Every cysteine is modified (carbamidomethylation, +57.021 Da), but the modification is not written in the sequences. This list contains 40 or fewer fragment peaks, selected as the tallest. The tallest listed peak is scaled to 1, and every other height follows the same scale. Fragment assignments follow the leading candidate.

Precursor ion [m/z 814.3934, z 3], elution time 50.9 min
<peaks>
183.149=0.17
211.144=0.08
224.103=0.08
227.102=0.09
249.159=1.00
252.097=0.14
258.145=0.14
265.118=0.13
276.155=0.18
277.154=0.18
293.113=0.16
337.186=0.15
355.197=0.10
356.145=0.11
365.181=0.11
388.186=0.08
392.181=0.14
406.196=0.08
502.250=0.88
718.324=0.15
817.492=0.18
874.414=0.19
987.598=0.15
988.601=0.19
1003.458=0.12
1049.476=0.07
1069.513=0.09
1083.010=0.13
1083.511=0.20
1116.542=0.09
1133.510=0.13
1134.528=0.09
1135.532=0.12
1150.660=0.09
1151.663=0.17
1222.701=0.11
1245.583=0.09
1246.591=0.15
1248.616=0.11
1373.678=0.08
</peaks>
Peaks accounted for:
ion	m/z
y2	276.155
y4	502.250
y6	718.324
y8	874.414
y9	1003.458
y10	1116.542
y11	1245.583
y12	1373.678
y19 2+	1083.010
b2	277.154
b3	392.181
b19 2+	1083.511
y2-H2O	258.145
a2	249.159
PE internal	227.102
PEE internal	356.145
Best hit: YIDASEEFLKELEGVTDPEEK, secure
PTMs: none
Elemental formula: C108H165N23O41
Calculated monoisotopic mass: 2440.1533 Da
Error: +2.1 ppm
Share of listed intensity explained: 56%
Taxon: Methanothermobacter thermautotrophicus
Observed mass: 2440.158 Da

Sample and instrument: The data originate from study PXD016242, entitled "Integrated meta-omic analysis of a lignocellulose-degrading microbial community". Recorded for this sample: organism: SEM1b microbial consortium (Ruminiclostridium thermocellum, Coprothermobacter proteolyticus, Methanothermobacter thermautotrophicus and others); material: cells from culture; medium: spruce cellulose medium; time: 13 h. Enzyme: trypsin. The mass spectrometer used was Q Exactive, with HCD as the fragmentation method.